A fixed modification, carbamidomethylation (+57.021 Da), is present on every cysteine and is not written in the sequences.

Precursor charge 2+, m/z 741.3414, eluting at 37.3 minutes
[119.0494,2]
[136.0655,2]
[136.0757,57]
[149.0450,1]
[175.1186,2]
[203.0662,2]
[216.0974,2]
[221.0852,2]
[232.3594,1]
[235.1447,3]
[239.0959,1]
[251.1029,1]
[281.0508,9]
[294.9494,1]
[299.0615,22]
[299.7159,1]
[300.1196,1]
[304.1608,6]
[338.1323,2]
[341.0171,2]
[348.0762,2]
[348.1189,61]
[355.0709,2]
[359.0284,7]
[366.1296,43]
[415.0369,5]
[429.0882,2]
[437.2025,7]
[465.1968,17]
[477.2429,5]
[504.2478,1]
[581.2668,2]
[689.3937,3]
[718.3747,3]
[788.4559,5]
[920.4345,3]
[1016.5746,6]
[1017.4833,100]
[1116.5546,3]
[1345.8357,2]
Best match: DSYVPSDLTAEER [almost certain]
Modifications: none | Formula: C62H96N16O26 | Calculated mass: 1480.6682 Da | Protein match: Cytohesin-1 (CYTH1, Q15438) | Location: 5-17 | Protein's organism: Homo sapiens | Observed mass: 1480.668 Da | Order taken from the database: D1-S2, S6-D7, L8-T9, A10-E11
Peak assignments: 136.0757 is Y immonium, 175.1186 is y1, 203.0662 is b2, 251.1029 is internal-SY, 300.1196 is internal-PSD, 304.1608 is y2, 338.1323 is a3, 348.1189 is b3-H2O, 366.1296 is b3, 437.2025 is a4, 465.1968 is b4, 504.2478 is y4, 718.3747 is y6, 920.4345 is y8, 1017.4833 is y9, 1116.5546 is y10

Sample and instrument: The sample under study is from Homo sapiens. Fragmentation = HCD.